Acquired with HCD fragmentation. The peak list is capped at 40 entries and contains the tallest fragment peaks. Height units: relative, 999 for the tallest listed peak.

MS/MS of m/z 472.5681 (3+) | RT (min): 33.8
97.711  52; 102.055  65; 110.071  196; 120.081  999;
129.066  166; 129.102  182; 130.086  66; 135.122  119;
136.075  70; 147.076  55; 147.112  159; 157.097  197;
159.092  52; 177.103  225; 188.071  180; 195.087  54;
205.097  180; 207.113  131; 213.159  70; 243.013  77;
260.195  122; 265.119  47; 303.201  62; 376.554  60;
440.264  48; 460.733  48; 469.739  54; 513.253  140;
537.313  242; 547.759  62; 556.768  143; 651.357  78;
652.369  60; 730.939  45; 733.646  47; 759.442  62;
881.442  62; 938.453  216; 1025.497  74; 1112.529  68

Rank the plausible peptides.
VGFSSGTENPHGVK (prob. 99%)

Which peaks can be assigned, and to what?
147.112: y1+, 303.201: y3+, 440.264: y4+, 537.313: y5+, 651.357: y6+, 881.442: y8+, 469.739: y9++, 1025.497: y10+, 513.253: y10++, 1112.529: y11+, 556.768: y11++, 157.097: b2+, 130.086: y1-NH3+, 460.733: y9-H2O++, 547.759: y11-H2O++, 129.102: a2+, 177.103: GF-CO internal, 195.087: HG internal, 205.097: GF internal, 102.055: imm(E), 110.071: imm(H), 120.081: imm(F)